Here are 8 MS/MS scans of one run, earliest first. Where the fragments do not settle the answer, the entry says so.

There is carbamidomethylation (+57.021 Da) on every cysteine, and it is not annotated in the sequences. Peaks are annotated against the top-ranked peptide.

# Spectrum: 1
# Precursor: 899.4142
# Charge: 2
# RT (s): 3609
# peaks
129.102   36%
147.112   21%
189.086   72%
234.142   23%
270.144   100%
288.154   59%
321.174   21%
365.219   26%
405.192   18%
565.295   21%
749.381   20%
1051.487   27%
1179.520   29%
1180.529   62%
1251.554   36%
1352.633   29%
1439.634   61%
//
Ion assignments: no assignments
Ranked matches: no peptide assigned

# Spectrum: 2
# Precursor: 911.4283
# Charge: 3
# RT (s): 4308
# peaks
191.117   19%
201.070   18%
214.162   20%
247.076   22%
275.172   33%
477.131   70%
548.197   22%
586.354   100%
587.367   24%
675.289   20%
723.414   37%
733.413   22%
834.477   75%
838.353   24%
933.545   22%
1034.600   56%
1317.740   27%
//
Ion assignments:
275.172: y3 +GAK
586.354: y6 +PLT
834.477: y8 +TF
933.545: y9 +V
1034.600: y10 +T
1317.740: y13 +PSV
247.076: b2 +MD
477.131: b4 +DD
Ranked matches: {"MDDDVYQM(ox)RQDPSVTVTFPLTGAK isolated at M+2": "50%", "MDDDVYQ(deam)M(ox)RQDPSVTVTFPLTGAK isolated at M+1": "20%", "MDDDVYQM(ox)RQ(deam)DPSVTVTFPLTGAK isolated at M+1": "15%"}
A deamidated peptide is hard to tell from a heavier isotope of the unmodified one.

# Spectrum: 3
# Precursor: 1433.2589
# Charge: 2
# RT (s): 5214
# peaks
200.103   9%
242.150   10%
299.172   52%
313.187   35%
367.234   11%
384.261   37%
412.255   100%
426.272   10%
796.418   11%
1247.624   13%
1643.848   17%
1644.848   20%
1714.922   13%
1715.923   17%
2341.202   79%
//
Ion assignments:
796.418: y7
1247.624: y12
1714.922: y17
242.150: b3 +IGA
313.187: b4 +A
412.255: b5 +V
384.261: a5
200.103: GAA internal
299.172: GAAV internal
367.234: VIPG internal
1715.923: y17 iso1
Ranked matches: {"IGAAVIPGEDGGIAPSVLGGSHLSVFNTTK isolated at M+1": "60%"}

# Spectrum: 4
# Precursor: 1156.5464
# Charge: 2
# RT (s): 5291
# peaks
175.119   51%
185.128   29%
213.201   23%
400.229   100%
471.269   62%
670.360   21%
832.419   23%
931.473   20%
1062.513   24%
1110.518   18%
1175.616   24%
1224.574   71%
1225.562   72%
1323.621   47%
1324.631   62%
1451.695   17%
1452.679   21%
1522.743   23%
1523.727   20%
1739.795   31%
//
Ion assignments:
175.119: y1 +R
400.229: y3 +PQ
471.269: y4 +A
1110.518: y9
1225.562: y10 +D
1324.631: y11 +V
1452.679: y12 +Q
1523.727: y13 +A
1739.795: y15 +TD
185.128: b2 +AL
Ranked matches: {"ALLSGMTDAQVDEYFAQ(deam)APQR": "35%", "ALLSGMTDAQ(deam)VDEYFAQAPQR": "25%"}
The site of the modification is ambiguous.

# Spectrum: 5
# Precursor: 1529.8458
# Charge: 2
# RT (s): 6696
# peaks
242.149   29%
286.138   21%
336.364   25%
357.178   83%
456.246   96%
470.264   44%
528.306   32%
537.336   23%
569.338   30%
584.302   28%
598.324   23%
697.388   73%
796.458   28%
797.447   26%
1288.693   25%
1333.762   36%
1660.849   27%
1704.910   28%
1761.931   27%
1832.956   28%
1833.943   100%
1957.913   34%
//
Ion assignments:
456.246: b5
697.388: b8 +IGA
796.458: b9 +V
1832.956: b19
242.149: y3-H2O
470.264: y5-H2O
286.138: VDA internal
357.178: DAIG internal
Ranked matches: {"AVVDAIGAVQTGPGDRPVEPVVLQSIDIVAA isolated at M+2": "50%", "AVVDAIGAVQ(deam)TGPGDRPVEPVVLQSIDIVAA isolated at M+1": "10%"}
A deamidated peptide is hard to tell from a heavier isotope of the unmodified one.

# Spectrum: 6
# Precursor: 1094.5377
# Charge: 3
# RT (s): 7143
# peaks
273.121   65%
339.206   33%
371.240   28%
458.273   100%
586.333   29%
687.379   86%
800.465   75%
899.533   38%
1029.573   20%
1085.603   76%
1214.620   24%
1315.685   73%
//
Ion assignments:
371.240: y3 +PVR
458.273: y4 +S
586.333: y5 +Q
687.379: y6 +T
800.465: y7 +I
899.533: y8 +V
1085.603: y10 +GE
1315.685: y12 +TE
Ranked matches: {"SATVTN(deam)YDEIDFSPIQALTEGEVITQSPVR": "60%", "SATVTNYDEIDFSPIQ(deam)ALTEGEVITQSPVR": "15%", "SATVTNYDEIDFSPIQALTEGEVITQSPVR isolated at M+1": "15%"}
A deamidated peptide is hard to tell from a heavier isotope of the unmodified one.

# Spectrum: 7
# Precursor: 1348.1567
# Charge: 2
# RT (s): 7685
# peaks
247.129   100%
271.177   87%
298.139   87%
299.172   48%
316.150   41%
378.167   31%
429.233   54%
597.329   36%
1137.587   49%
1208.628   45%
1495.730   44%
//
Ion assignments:
247.129: y2 +ID
316.150: b3 +VSE
429.233: b4 +L
597.329: b6 +PA
1137.587: b12
1208.628: b13 +A
1495.730: b16 +TGE
298.139: b3-H2O
299.172: QGL internal
378.167: YVD internal
Ranked matches: {"VSELPAGQGLNAATGEYVDMFGAGIID": "90%"}
Modifications: none | Formula: C118H183N29O41S | Matched intensity: 86%

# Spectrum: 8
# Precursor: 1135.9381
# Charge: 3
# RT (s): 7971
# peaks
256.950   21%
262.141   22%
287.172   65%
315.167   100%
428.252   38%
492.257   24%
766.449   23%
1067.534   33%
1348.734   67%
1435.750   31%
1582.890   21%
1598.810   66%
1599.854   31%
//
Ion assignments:
262.141: y2 +DK
492.257: y4 +MV
1067.534: y9
1348.734: y12 +PAL
1435.750: y13 +S
1598.810: y14 +Y
315.167: b4
428.252: b5 +I
766.449: b8 +PQI
287.172: a4
Ranked matches: {"ASGVIPQISIIM(ox)GPAAGGAVYSPALTDFVIMVDK isolated at M+1": "85%"}
Modifications: oxidation on M12 | Formula: C154H250N36O46S2 | Matched intensity: 87%

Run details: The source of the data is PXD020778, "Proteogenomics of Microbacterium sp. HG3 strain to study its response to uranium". The sample derives from Microbacterium sp. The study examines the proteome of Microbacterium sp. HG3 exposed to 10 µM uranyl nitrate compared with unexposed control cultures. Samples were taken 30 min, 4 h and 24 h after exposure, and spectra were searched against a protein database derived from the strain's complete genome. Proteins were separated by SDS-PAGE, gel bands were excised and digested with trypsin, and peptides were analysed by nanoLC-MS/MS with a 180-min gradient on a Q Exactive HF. For digestion, trypsin was used. Instrument used: Q Exactive HF.